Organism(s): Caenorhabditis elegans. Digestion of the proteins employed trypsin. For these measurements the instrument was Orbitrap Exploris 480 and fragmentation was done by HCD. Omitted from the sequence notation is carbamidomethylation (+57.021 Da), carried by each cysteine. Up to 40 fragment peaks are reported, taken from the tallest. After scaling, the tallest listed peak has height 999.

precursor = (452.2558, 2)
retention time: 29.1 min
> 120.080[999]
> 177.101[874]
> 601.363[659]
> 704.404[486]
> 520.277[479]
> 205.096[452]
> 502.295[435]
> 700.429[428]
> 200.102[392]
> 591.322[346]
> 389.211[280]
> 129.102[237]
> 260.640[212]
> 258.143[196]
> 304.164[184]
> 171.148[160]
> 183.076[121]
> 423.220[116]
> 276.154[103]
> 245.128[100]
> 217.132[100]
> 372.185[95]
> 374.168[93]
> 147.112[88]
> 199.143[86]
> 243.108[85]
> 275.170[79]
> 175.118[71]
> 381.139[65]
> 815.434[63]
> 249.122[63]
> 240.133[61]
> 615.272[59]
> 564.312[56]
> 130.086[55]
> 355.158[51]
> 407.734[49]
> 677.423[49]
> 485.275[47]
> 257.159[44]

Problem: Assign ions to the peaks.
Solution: 175.118 y1; 591.322 y5; 704.404 y6; 200.102 b2; 815.434 y7-NH3; 407.734 y7-H2O++; 183.076 b2-NH3; 120.080 imm(F)

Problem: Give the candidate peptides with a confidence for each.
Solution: AQLATFPR - 98%

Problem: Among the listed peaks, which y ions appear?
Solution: y1, y5 and y6.

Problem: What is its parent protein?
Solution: Spindle apparatus protein lin-5 (lin-5, P45970), residues 681 to 688.

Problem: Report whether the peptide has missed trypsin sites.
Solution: There are none.